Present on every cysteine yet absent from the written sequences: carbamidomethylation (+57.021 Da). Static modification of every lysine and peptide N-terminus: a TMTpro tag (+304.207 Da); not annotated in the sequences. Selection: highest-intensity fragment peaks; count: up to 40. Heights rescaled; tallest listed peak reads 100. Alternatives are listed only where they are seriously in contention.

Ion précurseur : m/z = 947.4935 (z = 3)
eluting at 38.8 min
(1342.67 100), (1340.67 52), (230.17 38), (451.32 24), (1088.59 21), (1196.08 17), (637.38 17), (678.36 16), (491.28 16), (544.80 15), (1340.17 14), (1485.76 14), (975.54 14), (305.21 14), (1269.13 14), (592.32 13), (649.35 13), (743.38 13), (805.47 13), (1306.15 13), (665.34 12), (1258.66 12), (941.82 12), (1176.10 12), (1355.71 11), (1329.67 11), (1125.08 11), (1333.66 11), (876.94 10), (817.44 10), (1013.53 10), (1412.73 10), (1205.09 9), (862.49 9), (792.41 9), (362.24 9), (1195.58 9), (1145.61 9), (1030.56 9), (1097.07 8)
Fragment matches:
451.32	y1 +K
637.38	y3 +GE
805.47	y5 +PA
862.49	y6 +G
975.54	y7 +P(+15.99)
1088.59	y8 +P(+15.99)
544.80	y8²⁺
1145.61	y9 +G
1258.66	y10 +P(+15.99)
1355.71	y11 +P
678.36	y11²⁺
1412.73	y12 +G
1125.08	y21²⁺
362.24	b1 +G
491.28	b2 +E
592.32	b3 +T
649.35	b4 +G
817.44	b6 +PA
1030.56	b8 +GR
1329.67	b11 +P(+15.99)GE
665.34	b11²⁺
1485.76	b13 +VG
743.38	b13²⁺
876.94	b16²⁺ +PP(+15.99)G
1195.58	b23²⁺
1013.53	b8-NH3
941.82	parent-NH3³⁺
305.21	intact tag
1196.08	b23²⁺+i
Proposed peptide: GETGPAGRP(+15.99)GEVGPP(+15.99)GP(+15.99)P(+15.99)GPAGEK
Certainty: fair, 70%
Lower-ranked matches: other (speculative, 30%)
Observed mass: 2839.459 Da

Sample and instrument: The biological source of the sample is Homo sapiens. Digestion was done with trypsin. The instrument in this experiment was Orbitrap Exploris 480; ions were fragmented by HCD.